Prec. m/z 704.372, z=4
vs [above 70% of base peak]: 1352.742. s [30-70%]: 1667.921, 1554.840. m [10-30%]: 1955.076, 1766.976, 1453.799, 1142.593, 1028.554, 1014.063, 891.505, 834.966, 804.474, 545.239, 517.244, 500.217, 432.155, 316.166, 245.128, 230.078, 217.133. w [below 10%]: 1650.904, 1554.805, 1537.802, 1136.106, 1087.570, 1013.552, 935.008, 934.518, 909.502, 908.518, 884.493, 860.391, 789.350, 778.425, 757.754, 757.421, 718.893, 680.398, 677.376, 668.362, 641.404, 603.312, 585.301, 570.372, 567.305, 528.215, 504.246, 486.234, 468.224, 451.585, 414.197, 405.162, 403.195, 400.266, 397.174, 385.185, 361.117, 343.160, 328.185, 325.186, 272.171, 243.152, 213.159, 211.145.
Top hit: AMDNIPFASTVITTPLNHSYAGLKPR
Confidence: 0.99
Lower-ranked matches: none close
Chemical formula: C126H200N34O37S
Calculated mass: 2813.4534 Da
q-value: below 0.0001
Protein match: Uridine kinase (SMACR_07177, A0A8S8ZQK3)
Location: 327-352
Observed mass: 2813.459 Da
Order not fixed by the main ion series: A1-N4, P6-F7, P15-L16, G22-L23, P25-R26
Peak identities:
272.171 y(2)
400.266 y(3)
570.372 y(5)
641.404 y(6)
804.474 y(7)
891.505 y(8)
1028.554 y(9)
1142.593 y(10)
1352.742 y(12)
451.585 y(12)^3
1453.799 y(13)
1554.840 y(14)
1667.921 y(15)
1766.976 y(16)
934.518 y(17)^2
1955.076 y(18)
1013.552 y(19)^2
757.421 y(21)^3
432.155 b(4)
545.239 b(5)
789.350 b(7)
860.391 b(8)
668.362 y(12)-NH3^2
718.893 y(13)-NH3^2
1537.802 y(14)-NH3
1650.904 y(15)-NH3
528.215 b(5)-NH3
517.244 a(5)
211.145 internal-IP
213.159 internal-VI
217.133 internal-PF-CO
230.078 internal-DN
245.128 internal-PF
316.166 internal-PFA
325.186 internal-NIP
343.160 internal-DNI
361.117 internal-MDN
403.195 internal-PFAS
504.246 internal-PFAST
603.312 internal-PFASTV

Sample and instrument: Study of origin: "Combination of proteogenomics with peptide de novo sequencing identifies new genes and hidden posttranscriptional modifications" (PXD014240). The material is from Sordaria macrospora. Sample details: strain: R19027 (wild type); genotype: wild type; genome: PRJNA391581; material: mycelium; time: 7 days; medium: BMM liquid medium; method: trypsin digestion, pH 8. Peptides were generated by digestion with trypsin.